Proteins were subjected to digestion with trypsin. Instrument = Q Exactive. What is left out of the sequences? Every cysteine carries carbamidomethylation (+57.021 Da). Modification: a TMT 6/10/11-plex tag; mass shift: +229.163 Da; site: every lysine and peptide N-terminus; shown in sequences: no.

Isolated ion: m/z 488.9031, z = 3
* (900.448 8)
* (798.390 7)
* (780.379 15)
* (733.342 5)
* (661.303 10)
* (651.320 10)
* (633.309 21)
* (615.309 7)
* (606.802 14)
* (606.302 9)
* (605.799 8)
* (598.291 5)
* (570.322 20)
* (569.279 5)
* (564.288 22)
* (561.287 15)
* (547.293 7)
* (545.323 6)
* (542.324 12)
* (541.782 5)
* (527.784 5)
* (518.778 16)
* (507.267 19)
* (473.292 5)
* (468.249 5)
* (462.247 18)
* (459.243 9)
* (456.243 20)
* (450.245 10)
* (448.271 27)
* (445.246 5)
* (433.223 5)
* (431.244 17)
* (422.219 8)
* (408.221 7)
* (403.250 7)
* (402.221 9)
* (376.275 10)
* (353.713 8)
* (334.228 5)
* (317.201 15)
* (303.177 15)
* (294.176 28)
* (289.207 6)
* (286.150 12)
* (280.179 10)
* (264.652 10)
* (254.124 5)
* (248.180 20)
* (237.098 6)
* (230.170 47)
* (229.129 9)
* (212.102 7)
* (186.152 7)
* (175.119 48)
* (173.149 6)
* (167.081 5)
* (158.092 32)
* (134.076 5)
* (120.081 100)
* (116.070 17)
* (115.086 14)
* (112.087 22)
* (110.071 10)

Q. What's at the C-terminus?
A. Arginine, symbol R.

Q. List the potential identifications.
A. SNRFS(ph)GGFGAR [99%]

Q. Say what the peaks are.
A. 120.081: imm. F, 175.119: y1, 230.170: whole tag, 158.092: y1-NH3, 294.176: b3++, 112.087: imm. R-NH3, 564.288: y6, 633.309: y7-H3PO4, 456.243: precursor-H3PO4+++, 570.322: b3-NH3, 507.267: y5, 431.244: b2, 780.379: y8-H3PO4, 561.287: b9-H3PO4++, 317.201: b1, 303.177: y3, 286.150: y3-NH3, 450.245: y4, 402.221: b5-H3PO4++, 459.243: b7-H3PO4++, 229.129: y2-NH3, 403.250: a2, 289.207: a1, 433.223: y4-NH3

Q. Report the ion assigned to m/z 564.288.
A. The ion y6 accounts for m/z 564.288: the last 6 residues (GGFGAR), charge 1+.

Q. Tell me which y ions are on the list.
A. y1, y3, y4, y5 and y6.

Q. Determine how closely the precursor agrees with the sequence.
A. The calculated m/z equals 488.9031; accordingly, the error equals +0.1 ppm.